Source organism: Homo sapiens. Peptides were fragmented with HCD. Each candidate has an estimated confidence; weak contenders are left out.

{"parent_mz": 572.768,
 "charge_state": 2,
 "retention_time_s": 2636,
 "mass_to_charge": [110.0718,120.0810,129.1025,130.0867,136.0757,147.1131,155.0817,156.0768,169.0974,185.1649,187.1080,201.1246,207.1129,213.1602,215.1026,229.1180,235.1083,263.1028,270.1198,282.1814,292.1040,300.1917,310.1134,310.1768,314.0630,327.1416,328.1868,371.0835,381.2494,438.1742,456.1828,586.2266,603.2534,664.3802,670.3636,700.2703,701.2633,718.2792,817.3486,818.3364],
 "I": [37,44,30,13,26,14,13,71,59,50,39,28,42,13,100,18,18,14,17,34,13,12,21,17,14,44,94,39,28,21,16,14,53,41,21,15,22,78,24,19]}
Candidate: VDLVDFEGNH [secure]
Modified residues: none
Formula: C50H73N13O18
Theoretical neutral mass: 1143.5197 Da
Intensity explained: 67%
Bond coverage: 8 of 9
From protein: Ficolin-1 (FCN1, O00602)
Location: 206-215
Protein's organism: Homo sapiens
Order taken from the database: V1-D2
Interpreted peaks: 156.0768 -> y1 +H, 270.1198 -> y2 +N, 327.1416 -> y3 +G, 456.1828 -> y4 +E, 603.2534 -> y5 +F, 718.2792 -> y6 +D, 817.3486 -> y7 +V, 215.1026 -> b2 +VD, 328.1868 -> b3 +L, 310.1134 -> y3-NH3, 438.1742 -> y4-H2O, 586.2266 -> y5-NH3, 700.2703 -> y6-H2O, 310.1768 -> b3-H2O, 187.1080 -> a2, 300.1917 -> a3, 185.1649 -> internal LV-CO, 201.1246 -> internal DL-CO, 213.1602 -> internal LV, 229.1180 -> internal DL, 235.1083 -> internal DF-CO, 263.1028 -> internal DF, 110.0718 -> Imm-H, 120.0810 -> Imm-F